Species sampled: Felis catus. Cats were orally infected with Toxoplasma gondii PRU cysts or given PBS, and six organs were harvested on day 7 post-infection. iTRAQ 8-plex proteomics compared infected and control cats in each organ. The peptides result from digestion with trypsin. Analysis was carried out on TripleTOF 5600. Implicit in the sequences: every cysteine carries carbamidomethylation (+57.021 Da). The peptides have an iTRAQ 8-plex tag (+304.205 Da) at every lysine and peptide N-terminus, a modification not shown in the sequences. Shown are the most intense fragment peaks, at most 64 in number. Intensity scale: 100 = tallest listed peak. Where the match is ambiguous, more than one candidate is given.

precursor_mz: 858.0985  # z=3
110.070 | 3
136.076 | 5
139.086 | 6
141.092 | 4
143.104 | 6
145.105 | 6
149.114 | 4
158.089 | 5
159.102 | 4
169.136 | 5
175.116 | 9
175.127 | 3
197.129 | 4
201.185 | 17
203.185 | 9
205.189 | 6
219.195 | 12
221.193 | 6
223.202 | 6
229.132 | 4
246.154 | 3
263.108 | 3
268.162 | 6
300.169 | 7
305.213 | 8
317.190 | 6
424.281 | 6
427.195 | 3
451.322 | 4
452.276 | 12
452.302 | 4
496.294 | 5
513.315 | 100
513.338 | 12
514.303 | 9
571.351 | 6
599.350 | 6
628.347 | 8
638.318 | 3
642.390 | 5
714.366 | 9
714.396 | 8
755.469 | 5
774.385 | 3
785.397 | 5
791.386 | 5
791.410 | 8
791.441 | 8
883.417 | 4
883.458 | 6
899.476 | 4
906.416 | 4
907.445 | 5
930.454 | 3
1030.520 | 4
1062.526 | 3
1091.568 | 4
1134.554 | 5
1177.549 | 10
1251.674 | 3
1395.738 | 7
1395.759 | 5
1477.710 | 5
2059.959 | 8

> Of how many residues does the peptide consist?
17 residues in total.

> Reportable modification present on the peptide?
No reportable modification.

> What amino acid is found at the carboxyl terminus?
Arginine, symbol R.

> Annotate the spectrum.
175.116 y1 +R | 246.154 y2 +A | 317.190 y3 +A | 159.102 y3(2+) | 513.315 y5 +PV | 628.347 y6 +D | 791.410 y7 +Y | 906.416 y8 +D | 1395.759 y10 +GK | 452.276 b1 +F | 599.350 b2 +F | 714.366 b3 +D | 1062.526 b6 +ANY | 1177.549 b7 +D | 2059.959 b12 | 229.132 y2-NH3 | 300.169 y3-NH3 | 496.294 y5-NH3 | 774.385 y7-NH3 | 424.281 a1 | 571.351 a2 | 169.136 internal-PV-CO | 197.129 internal-PV | 136.076 immonium Y | 305.213 cleaved tag

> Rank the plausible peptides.
FFDANYDGKDYDPVAAR (almost certain)

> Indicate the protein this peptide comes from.
End-binding protein 1 (MAPRE1, A0ABI7ZAR0), residues 114 to 130.

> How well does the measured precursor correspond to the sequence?
The mass error is -4.6 ppm, as the calculated m/z is 858.1025.

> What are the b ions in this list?
b1, b2, b3, b6, b7 and b12.